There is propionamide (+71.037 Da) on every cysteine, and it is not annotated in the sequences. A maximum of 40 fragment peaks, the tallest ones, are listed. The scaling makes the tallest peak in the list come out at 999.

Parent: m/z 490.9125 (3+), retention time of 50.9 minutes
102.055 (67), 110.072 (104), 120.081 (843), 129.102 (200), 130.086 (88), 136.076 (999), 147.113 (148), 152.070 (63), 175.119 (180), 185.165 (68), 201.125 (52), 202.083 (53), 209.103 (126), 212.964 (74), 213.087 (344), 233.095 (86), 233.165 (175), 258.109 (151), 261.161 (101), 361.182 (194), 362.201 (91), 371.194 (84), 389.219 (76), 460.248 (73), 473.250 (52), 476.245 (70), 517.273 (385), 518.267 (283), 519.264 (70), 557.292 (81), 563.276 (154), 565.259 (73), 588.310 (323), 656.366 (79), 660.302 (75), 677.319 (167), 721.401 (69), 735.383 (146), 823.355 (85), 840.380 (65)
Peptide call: FLQEIYNSNSQK [firm, 99%]
Bonds covered: 9 of 11
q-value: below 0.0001
Protein match: Fibrinogen gamma chain (FGG, F1MGU7)
Location: 133-144
Precursor neutral mass: 1469.716 Da
Annotation:
ion	m/z
imm E	102.055
imm F	120.081
y1-H2O	129.102
y1-NH3	130.086
imm Y	136.076
y1	147.113
int(NS)	202.083
a2	233.165
int(QE)	258.109
b2	261.161
y3	362.201
int(LQE)	371.194
b3	389.219
y4	476.245
b4	518.267
y5	563.276
y6-NH3	660.302
y6	677.319
y7-NH3	823.355
y7	840.380

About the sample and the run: Sample organism: Bos taurus. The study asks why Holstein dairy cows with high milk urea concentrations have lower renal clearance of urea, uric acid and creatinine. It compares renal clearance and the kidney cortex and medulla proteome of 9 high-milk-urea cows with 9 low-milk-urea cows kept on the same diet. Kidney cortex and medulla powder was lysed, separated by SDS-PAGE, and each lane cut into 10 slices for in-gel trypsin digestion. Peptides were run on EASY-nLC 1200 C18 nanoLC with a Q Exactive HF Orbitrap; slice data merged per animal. For digestion, trypsin was used. Measurements were performed with Q Exactive HF as the instrument.